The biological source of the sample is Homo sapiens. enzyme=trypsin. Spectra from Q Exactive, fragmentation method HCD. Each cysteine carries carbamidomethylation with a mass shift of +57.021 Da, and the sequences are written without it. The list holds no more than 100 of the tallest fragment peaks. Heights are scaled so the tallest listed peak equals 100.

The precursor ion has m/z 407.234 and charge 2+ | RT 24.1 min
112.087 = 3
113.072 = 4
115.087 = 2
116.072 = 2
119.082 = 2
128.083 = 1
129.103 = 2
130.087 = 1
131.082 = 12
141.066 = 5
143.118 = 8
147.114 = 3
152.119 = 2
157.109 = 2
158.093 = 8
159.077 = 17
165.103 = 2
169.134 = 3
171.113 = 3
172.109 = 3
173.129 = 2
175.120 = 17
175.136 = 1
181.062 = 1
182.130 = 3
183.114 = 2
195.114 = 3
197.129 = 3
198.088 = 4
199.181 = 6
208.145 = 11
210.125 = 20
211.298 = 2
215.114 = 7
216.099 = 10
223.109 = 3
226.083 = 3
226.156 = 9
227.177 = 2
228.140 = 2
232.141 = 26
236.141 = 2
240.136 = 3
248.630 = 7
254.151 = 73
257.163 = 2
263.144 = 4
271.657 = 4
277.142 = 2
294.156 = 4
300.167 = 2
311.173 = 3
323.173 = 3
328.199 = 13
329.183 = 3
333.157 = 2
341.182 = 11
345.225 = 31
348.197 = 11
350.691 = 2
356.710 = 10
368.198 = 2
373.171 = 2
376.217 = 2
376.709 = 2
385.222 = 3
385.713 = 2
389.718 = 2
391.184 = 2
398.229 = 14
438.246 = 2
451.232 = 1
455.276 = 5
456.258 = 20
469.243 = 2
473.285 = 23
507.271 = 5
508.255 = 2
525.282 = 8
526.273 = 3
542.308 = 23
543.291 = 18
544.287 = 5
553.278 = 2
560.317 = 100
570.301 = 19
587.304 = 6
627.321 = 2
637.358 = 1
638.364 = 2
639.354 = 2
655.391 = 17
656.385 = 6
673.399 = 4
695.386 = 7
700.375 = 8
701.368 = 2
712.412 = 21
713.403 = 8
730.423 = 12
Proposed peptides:
- TGLS[-18.0106]QLGR (moderate)
Assigned peaks:
175.120,y1
232.141,y2
345.225,y3
473.285,y4
542.308,y5
271.657,y5++
655.391,y6
328.199,y6++
712.412,y7
356.710,y7++
159.077,b2
341.182,b4
469.243,b5
639.354,b7
157.109,y1-H2O
158.093,y1-NH3
215.114,y2-NH3
455.276,y4-H2O
456.258,y4-NH3
525.282,y5-NH3
263.144,y5-NH3++
638.364,y6-NH3
695.386,y7-NH3
348.197,y7-NH3++
141.066,b2-H2O
254.151,b3-H2O
323.173,b4-H2O
451.232,b5-H2O
131.082,a2
398.229,prec-H2O++
143.118,int(GL-CO)
165.103,int(LS[-18.0106]-H2O)
171.113,int(GL)
183.114,int(LS[-18.0106])
198.088,int(S[-18.0106]Q)
240.136,int(GLS[-18.0106])
311.173,int(LS[-18.0106]Q)
112.087,imm(R-NH3)